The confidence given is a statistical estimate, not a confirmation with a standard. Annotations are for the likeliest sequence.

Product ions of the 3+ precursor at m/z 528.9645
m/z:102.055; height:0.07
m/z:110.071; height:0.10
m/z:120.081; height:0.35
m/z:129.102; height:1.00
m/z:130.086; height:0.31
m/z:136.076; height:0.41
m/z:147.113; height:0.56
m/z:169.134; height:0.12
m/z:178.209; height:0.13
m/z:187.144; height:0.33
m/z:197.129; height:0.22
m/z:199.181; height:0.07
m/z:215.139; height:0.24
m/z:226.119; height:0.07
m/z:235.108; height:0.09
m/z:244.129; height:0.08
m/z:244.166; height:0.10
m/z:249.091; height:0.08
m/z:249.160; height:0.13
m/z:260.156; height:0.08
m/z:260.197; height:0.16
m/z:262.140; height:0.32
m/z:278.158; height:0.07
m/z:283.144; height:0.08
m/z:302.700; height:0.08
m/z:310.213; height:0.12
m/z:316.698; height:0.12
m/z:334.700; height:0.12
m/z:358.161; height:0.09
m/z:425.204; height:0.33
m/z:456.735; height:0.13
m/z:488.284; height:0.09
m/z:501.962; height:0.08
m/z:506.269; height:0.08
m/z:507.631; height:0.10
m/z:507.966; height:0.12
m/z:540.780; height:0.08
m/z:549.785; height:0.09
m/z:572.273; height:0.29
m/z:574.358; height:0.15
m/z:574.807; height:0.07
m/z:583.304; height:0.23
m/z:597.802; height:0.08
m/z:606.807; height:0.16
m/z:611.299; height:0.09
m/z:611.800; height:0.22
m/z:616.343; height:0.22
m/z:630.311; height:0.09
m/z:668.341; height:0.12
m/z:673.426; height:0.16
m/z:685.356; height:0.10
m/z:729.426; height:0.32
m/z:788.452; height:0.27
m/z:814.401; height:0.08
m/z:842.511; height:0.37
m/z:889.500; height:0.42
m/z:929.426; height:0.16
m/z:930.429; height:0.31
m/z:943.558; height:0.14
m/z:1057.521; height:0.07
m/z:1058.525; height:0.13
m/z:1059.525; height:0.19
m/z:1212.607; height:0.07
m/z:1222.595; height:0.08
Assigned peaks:
147.113	y1
260.197	y2
187.144	y3 2+
244.166	y4 2+
574.358	y5
673.426	y6
788.452	y7
889.500	y8
583.304	b5
456.735	b8 2+
506.269	b9 2+
549.785	b10 2+
1212.607	b11
606.807	b11 2+
129.102	y1-H2O
130.086	y1-NH3
540.780	b10-H2O 2+
597.802	b11-H2O 2+
507.631	parent-CH4SO 3+
110.071	immonium H
507.966	parent-CH4SO 3+ M+1
Assignment: M[Oxidation]GKIHLTDVSNILK, probability 0.99
Modifications: oxidation on M1 | Molecular formula: C69H121N19O21S | Calculated mass: 1583.8705 Da | Cleavages seen: 9 of 13 | Order not shown by the fragments: M1-H5

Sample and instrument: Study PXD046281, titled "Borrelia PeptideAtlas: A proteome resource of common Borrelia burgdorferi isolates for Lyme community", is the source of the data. Sample species: Borreliella burgdorferi. Sample details: run type: fraction series; strain: B31-5A4; extract: total proteome, high pH reversed-phase fractionation; fraction: fraction 1.